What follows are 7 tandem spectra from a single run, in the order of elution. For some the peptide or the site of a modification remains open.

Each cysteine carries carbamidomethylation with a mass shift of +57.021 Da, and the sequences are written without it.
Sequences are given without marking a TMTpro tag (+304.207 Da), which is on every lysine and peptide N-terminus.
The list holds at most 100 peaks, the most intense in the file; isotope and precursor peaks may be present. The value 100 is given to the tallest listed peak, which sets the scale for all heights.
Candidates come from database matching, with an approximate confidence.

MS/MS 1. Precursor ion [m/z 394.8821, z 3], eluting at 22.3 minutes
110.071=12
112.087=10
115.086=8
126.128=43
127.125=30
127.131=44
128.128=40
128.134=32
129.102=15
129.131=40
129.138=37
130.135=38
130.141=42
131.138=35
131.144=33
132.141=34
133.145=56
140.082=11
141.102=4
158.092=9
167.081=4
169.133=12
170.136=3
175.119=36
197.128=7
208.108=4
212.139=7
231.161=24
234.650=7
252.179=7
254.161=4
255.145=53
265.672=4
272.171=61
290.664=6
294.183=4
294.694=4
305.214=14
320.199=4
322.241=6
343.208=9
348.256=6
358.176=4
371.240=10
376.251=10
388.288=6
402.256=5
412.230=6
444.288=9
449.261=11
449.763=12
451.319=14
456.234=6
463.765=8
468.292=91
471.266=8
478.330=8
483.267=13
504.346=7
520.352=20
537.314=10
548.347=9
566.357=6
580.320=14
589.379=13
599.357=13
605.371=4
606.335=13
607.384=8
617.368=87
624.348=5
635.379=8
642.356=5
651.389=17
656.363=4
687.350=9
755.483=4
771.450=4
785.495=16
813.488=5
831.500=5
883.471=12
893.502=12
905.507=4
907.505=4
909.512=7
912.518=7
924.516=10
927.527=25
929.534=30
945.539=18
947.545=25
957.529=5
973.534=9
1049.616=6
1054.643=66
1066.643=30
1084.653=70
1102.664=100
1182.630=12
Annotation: 175.12 y(1)+, 272.17 y(2)+, 371.24 y(3)+, 468.29 y(4)+, 234.65 y(4)++, 231.16 b(1)++, 548.35 b(2)+, 358.18 b(3)++, 456.23 b(5)++, 158.09 y(1)-NH3+, 254.16 y(2)-H2O+, 255.15 y(2)-NH3+, 537.31 y(5)-H3PO4+, 624.35 y(6)-H3PO4+, 265.67 b(2)-H2O++, 617.37 b(3)-H3PO4+, 813.49 b(5)-H3PO4+, 520.35 a(2)+, 687.35 a(3)+, 1182.63 parent+, 294.18 int(PVP), 112.09 imm. R-NH3, 305.21 cleaved tag, 126.13 reporter ion, 127.13 reporter ion, 127.13 reporter ion, 128.13 reporter ion, 128.13 reporter ion, 129.13 reporter ion, 129.14 reporter ion, 130.14 reporter ion, 130.14 reporter ion, 131.14 reporter ion, 131.14 reporter ion, 132.14 reporter ion, 133.15 reporter ion
Candidates:
  RSS(ph)PVPR: medium
  RS(ph)SPVPR: very low
The doubt is over which residue is modified.

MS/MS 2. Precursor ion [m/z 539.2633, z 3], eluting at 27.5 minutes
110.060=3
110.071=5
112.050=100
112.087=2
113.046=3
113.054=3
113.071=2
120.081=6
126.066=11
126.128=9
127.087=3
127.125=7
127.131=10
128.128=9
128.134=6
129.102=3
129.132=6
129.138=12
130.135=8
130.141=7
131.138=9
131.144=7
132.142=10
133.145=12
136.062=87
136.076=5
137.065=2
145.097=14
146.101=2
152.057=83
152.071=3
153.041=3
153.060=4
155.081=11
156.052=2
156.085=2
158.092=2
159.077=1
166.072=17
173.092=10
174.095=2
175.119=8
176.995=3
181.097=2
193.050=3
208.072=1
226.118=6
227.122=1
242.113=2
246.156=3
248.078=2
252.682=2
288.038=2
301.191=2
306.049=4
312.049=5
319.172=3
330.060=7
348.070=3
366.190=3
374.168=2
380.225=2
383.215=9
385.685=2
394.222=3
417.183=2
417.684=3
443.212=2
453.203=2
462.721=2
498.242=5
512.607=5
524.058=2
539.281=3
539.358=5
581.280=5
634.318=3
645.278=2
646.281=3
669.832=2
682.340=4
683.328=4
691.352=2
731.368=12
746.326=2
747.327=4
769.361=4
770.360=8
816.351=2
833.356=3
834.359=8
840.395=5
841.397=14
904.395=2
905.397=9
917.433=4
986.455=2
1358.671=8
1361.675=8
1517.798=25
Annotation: 175.12 y(1)+, 319.17 y(3)+, 634.32 y(6)+, 731.37 y(7)+, 366.19 y(7)++, 917.43 y(9)+, 443.21 b(5)++, 158.09 y(1)-NH3+, 986.46 y(10)-H3PO4+, 301.19 b(3)-H3PO4++, 394.22 b(5)-H3PO4++, 112.09 imm. R-NH3, 126.13 reporter ion, 127.13 reporter ion, 127.13 reporter ion, 128.13 reporter ion, 128.13 reporter ion, 129.13 reporter ion, 129.14 reporter ion, 130.14 reporter ion, 130.14 reporter ion, 131.14 reporter ion, 131.14 reporter ion, 132.14 reporter ion, 133.15 reporter ion
Candidates:
  RAS(ph)GEPSVESGR: fairly high
PTMs: phosphorylation on S3 | Precursor error: -0.4 ppm | Share of listed intensity explained: 21% | Backbone bonds with an ion: 5 of 11 | Source protein: Dihydropyrimidinase-related protein 2 (Dpysl2, A0A8I6ANE0)

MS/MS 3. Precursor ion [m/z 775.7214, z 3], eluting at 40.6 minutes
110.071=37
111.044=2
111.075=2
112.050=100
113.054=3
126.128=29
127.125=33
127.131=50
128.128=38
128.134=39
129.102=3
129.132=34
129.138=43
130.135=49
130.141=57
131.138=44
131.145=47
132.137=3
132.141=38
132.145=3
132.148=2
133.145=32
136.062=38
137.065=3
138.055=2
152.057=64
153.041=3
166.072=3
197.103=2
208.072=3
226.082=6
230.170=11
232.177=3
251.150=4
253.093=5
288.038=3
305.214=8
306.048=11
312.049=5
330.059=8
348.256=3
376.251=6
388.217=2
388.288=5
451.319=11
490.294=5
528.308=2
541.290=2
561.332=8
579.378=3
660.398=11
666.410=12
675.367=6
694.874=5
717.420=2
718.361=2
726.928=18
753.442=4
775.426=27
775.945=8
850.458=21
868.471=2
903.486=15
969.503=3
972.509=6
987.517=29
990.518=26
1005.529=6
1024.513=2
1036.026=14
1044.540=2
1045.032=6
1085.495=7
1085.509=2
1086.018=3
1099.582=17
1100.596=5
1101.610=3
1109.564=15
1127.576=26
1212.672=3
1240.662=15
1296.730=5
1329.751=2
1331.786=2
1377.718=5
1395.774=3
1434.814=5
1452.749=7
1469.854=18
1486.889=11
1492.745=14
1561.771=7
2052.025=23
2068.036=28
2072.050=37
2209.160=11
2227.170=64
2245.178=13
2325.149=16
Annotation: 451.32 y(1)+, 579.38 y(2)+, 666.41 y(3)+, 1085.50 y(6)+, 376.25 b(1)+, 490.29 b(2)+, 561.33 b(3)+, 660.40 b(4)+, 903.49 b(6)+, 990.52 b(7)+, 1127.58 b(8)+, 1240.66 b(9)+, 1377.72 b(10)+, 1492.75 b(11)+, 850.46 y(5)-H3PO4+, 987.52 y(6)-H3PO4+, 1452.75 y(10)-H3PO4+, 972.51 b(7)-H2O+, 1109.56 b(8)-H2O+, 1561.77 b(12)-H3PO4+, 348.26 a(1)+, 1099.58 a(8)+, 1212.67 a(9)+, 2325.15 parent+, 110.07 imm. H, 305.21 cleaved tag, 126.13 reporter ion, 127.13 reporter ion, 127.13 reporter ion, 128.13 reporter ion, 128.13 reporter ion, 129.13 reporter ion, 129.14 reporter ion, 130.14 reporter ion, 130.14 reporter ion, 131.14 reporter ion, 131.15 reporter ion, 132.14 reporter ion, 132.14 reporter ion, 132.15 reporter ion, 132.15 reporter ion, 133.15 reporter ion, 111.08 imm. H isotope
Candidates:
  ANAVDQSHLHDS(ph)SQK: high
PTMs: phosphorylation on S12 | Precursor error: +0.7 ppm | Share of listed intensity explained: 58% | Backbone bonds with an ion: 13 of 14 | Source protein: Phosphoinositide 3-kinase regulatory subunit 4 (Pik3r4, P0C0R5)

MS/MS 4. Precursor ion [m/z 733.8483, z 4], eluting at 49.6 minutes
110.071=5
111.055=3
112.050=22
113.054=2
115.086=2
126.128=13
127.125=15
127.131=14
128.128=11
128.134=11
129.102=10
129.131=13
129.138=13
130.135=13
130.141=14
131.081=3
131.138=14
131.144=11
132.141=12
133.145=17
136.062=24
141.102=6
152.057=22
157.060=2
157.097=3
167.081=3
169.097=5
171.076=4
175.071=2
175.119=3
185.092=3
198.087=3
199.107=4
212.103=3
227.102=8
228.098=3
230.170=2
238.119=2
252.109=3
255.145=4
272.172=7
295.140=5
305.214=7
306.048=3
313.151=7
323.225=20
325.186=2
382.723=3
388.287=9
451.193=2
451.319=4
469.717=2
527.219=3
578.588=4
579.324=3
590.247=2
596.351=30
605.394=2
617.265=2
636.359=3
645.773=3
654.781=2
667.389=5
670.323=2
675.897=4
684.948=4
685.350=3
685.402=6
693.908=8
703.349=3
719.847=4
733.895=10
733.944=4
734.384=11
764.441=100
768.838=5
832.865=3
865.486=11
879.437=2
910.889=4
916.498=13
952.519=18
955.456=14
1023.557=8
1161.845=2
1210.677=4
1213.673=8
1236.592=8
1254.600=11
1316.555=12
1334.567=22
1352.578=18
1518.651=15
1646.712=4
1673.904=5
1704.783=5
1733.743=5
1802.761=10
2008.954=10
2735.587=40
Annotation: 175.12 y(1)+, 272.17 y(2)+, 596.35 y(5)+, 667.39 y(6)+, 764.44 y(7)+, 382.72 y(7)++, 865.49 y(8)+, 952.52 y(9)+, 1023.56 y(10)+, 527.22 b(6)++, 1352.58 b(9)+, 768.84 b(11)++, 832.87 b(12)++, 255.15 y(2)-NH3+, 579.32 y(5)-NH3+, 955.46 b(6)-H3PO4+, 617.27 b(8)-H2O++, 1254.60 b(9)-H3PO4+, 1334.57 b(9)-H2O+, 1518.65 b(11)-H2O+, 719.85 b(11)-H3PO4++, 1646.71 b(12)-H2O+, 1733.74 b(13)-H2O+, 910.89 b(14)-H2O++, 141.10 int(PA-CO), 157.06 int(SS-H2O), 157.10 int(PS-CO), 167.08 int(PS-H2O), 169.10 int(PA), 175.07 int(SS), 185.09 int(PS), 199.11 int(PT), 212.10 int(PN), 295.14 int(SQP-H2O), 313.15 int(SQP), 325.19 int(PNL), 110.07 imm. H, 305.21 cleaved tag, 126.13 reporter ion, 127.13 reporter ion, 127.13 reporter ion, 128.13 reporter ion, 128.13 reporter ion, 129.13 reporter ion, 129.14 reporter ion, 130.14 reporter ion, 130.14 reporter ion, 131.14 reporter ion, 131.14 reporter ion, 132.14 reporter ion, 133.15 reporter ion
Candidates:
  NHDS(ph)SQPTTPSQSSAASTPAPNLPR: low
  NHDSS(ph)QPTTPSQSSAASTPAPNLPR: low
The doubt is over which residue is modified.
Source protein: Multivesicular body subunit 12B (Mvb12b, A0ABK0L6V2)

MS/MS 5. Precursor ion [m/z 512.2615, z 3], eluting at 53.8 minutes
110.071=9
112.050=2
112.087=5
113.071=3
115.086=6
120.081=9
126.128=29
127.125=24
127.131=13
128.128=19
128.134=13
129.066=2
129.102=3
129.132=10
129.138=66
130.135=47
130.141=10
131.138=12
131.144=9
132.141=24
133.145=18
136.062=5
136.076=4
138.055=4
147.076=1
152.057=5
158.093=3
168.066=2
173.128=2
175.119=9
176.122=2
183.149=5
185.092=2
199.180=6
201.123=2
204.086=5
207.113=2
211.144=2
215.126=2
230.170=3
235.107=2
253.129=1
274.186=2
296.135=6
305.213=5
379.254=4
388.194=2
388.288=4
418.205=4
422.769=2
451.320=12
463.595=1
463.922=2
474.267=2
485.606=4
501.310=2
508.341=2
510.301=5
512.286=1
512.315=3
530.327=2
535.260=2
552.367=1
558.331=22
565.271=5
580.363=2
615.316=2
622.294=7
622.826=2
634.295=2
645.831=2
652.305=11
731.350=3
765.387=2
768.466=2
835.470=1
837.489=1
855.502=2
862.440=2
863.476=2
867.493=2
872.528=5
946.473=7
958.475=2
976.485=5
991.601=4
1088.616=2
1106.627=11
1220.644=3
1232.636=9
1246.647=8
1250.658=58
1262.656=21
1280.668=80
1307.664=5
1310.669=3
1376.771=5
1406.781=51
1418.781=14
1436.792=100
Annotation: 175.12 y(1)+, 872.53 b(6)+, 510.30 b(7)++, 1106.63 b(8)+, 158.09 y(1)-NH3+, 418.21 y(4)-H3PO4+, 565.27 y(5)-H3PO4+, 652.31 y(6)-H3PO4+, 765.39 y(7)-H3PO4+, 862.44 y(8)-H3PO4+, 976.49 y(10)-H3PO4+, 501.31 b(2)-NH3+, 558.33 b(3)-NH3+, 768.47 b(5)-NH3+, 855.50 b(6)-NH3+, 1088.62 b(8)-H2O+, 112.09 imm. R-NH3, 120.08 imm. F, 305.21 cleaved tag, 126.13 reporter ion, 127.13 reporter ion, 127.13 reporter ion, 128.13 reporter ion, 128.13 reporter ion, 129.13 reporter ion, 129.14 reporter ion, 130.14 reporter ion, 130.14 reporter ion, 131.14 reporter ion, 131.14 reporter ion, 132.14 reporter ion, 133.15 reporter ion, 176.12 y(1)+ isotope
Candidates:
  RGGPISFSSS(ph)R: low
  RGGPISFSS(ph)SR: very low
  RGGPISFS(ph)SSR: very low
The doubt is over which residue is modified.

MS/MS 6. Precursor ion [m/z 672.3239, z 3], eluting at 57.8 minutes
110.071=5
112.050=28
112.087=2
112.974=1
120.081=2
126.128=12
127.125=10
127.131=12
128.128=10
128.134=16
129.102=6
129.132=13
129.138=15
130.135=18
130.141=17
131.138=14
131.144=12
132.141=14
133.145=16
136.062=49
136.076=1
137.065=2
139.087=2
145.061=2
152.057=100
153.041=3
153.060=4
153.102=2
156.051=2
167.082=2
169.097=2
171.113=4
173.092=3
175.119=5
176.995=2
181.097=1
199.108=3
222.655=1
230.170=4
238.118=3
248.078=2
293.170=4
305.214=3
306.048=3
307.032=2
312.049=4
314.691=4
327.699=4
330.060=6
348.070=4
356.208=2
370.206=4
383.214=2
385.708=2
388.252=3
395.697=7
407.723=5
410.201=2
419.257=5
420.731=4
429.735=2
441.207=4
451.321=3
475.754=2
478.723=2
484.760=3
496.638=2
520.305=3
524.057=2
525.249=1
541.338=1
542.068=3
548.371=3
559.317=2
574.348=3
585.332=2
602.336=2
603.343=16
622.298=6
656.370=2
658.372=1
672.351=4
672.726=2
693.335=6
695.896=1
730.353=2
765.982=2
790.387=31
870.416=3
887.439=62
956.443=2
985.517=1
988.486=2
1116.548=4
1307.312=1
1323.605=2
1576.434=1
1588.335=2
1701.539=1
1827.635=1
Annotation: 175.12 y(1)+, 622.30 y(6)+, 693.34 y(7)+, 790.39 y(8)+, 395.70 y(8)++, 887.44 y(9)+, 988.49 y(10)+, 1116.55 y(12)+, 419.26 b(1)+, 520.31 b(2)+, 956.44 b(6)+, 870.42 y(9)-NH3+, 603.34 b(3)-H3PO4+, 525.25 int(PPAGMA), 112.09 imm. R-NH3, 305.21 cleaved tag, 126.13 reporter ion, 127.13 reporter ion, 127.13 reporter ion, 128.13 reporter ion, 128.13 reporter ion, 129.13 reporter ion, 129.14 reporter ion, 130.14 reporter ion, 130.14 reporter ion, 131.14 reporter ion, 131.14 reporter ion, 132.14 reporter ion, 133.15 reporter ion
Candidates:
  NTT(ph)PTGATPPAGMASTR: fairly high
PTMs: phosphorylation on T3 | Precursor error: -0.8 ppm | Share of listed intensity explained: 49% | Backbone bonds with an ion: 10 of 16 | Source protein: Microtubule-associated protein 4 (Map4, Q5M7W5)

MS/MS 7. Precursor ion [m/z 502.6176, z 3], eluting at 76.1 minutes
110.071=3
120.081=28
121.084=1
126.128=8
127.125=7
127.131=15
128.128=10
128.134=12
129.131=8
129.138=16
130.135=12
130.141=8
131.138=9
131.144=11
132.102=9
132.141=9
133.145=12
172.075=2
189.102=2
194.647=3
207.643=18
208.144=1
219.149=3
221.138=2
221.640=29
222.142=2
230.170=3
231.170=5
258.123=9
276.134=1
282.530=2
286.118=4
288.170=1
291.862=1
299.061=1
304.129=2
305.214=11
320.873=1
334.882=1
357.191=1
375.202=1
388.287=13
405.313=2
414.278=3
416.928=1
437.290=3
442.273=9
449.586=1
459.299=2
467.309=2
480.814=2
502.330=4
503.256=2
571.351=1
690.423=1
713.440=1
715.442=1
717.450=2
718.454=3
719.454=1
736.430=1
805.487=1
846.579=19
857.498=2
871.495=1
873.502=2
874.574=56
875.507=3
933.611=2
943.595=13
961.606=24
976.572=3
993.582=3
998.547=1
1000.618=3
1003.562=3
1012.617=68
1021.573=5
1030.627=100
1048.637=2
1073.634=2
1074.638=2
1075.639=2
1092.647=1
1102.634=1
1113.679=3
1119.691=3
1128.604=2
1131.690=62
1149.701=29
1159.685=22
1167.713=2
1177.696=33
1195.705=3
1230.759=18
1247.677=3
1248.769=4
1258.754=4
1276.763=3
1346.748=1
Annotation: 231.17 y(2)+, 442.27 b(1)+, 221.64 b(1)++, 874.57 b(2)+, 1128.60 b(4)+, 943.60 b(3)-H3PO4+, 1030.63 b(4)-H3PO4+, 1177.70 b(5)-H3PO4+, 1276.76 b(6)-H3PO4+, 414.28 a(1)+, 846.58 a(2)+, 110.07 imm. H, 120.08 imm. F, 305.21 cleaved tag, 126.13 reporter ion, 127.13 reporter ion, 127.13 reporter ion, 128.13 reporter ion, 128.13 reporter ion, 129.13 reporter ion, 129.14 reporter ion, 130.14 reporter ion, 130.14 reporter ion, 131.14 reporter ion, 131.14 reporter ion, 132.14 reporter ion, 133.15 reporter ion, 121.08 imm. F isotope, 222.14 b(1)++ isotope
Candidates:
  HKS(ph)SFVI: medium
  HKSS(ph)FVI: very low
The doubt is over which residue is modified.
Source protein: Junctional adhesion molecule C (Jam3, Q68FQ2)

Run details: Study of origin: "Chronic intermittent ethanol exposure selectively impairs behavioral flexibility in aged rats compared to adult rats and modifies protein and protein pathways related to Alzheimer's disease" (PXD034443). Taxonomy: Rattus norvegicus. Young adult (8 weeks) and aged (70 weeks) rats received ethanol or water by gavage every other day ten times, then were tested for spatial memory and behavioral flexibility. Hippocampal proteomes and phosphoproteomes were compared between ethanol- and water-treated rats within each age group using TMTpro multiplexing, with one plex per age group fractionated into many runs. Experimental condition: material: hippocampus; time: young adult (8 weeks old at start); extract: phosphopeptide enrichment; tmt mix: ethanol gavage and water gavage rats; fraction: 10. The peptides come from proteins digested with trypsin. The instrument in this experiment was Q Exactive HF.